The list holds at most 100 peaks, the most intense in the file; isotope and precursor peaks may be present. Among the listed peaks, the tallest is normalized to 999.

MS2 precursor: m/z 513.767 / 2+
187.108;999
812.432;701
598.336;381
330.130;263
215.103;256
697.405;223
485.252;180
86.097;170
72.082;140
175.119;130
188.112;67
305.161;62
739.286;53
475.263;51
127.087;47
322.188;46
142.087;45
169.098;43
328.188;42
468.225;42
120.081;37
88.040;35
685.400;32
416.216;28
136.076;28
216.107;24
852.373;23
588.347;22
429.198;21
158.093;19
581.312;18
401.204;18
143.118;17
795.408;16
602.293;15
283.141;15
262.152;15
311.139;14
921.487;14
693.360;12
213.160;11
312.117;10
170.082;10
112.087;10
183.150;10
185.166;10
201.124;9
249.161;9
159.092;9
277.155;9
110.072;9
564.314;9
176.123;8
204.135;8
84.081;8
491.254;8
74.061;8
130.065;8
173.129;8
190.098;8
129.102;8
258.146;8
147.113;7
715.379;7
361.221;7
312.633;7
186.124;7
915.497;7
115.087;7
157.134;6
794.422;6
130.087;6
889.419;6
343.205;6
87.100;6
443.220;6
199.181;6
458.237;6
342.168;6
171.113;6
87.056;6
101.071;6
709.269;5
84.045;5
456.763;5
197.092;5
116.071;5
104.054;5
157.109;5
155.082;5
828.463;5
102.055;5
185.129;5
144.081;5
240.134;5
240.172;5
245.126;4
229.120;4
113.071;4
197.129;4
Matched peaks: 187.108: a(2); 812.432: y(6); 598.336: y(4); 330.130: b(3); 215.103: b(2); 697.405: y(5); 485.252: y(3); 86.097: imm L/I; 72.082: imm V; 175.119: y(1); 188.112: a(2) isotope; 305.161: y(2)-NH3; 322.188: y(2); 328.188: DVL internal; 468.225: y(3)-NH3; 120.081: imm F; 88.040: a(1); 136.076: imm Y; 216.107: b(2) isotope; 429.198: b(4); 158.093: y(1)-NH3; 581.312: y(4)-NH3; 401.204: a(4); 795.408: y(6)-NH3; 311.139: YF internal; 213.160: VL internal; 312.117: b(3)-H2O; 112.087: imm R-NH3; 185.166: VL-CO internal; 249.161: LY-CO internal; 277.155: LY internal; 176.123: y(1) isotope; 491.254: DVLY internal; 794.422: y(6)-H2O; 87.100: imm L/I isotope; 197.092: b(2)-H2O; 157.109: y(1)-H2O
What it could be:
1. DVDVLYFR (confident)
Mods: none | Theoretical neutral mass: 1025.5182 Da | Share of listed intensity explained: 84% | Backbone bonds with an ion: 6 of 7 | From protein: Transcription antitermination protein NusB (nusB, A0A6S5JRH4) | Residues: 42-49 | Species: Enterobacter cloacae | Order not fixed by the main ion series: D1-V2

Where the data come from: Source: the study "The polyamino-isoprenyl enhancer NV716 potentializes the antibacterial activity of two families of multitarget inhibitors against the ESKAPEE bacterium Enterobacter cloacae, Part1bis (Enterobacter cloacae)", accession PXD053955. In terms of species, the sample is from Enterobacter cloacae. Recorded for this sample: strain: ATCC 23355; material: cell lysate; extract: streptavidin enrichment of click-labelled proteins. The sample was digested using trypsin. Acquisition instrument: Q Exactive Plus. Peaks come from MaxQuant's processed lists, in which most multiply charged fragments are given as 1+.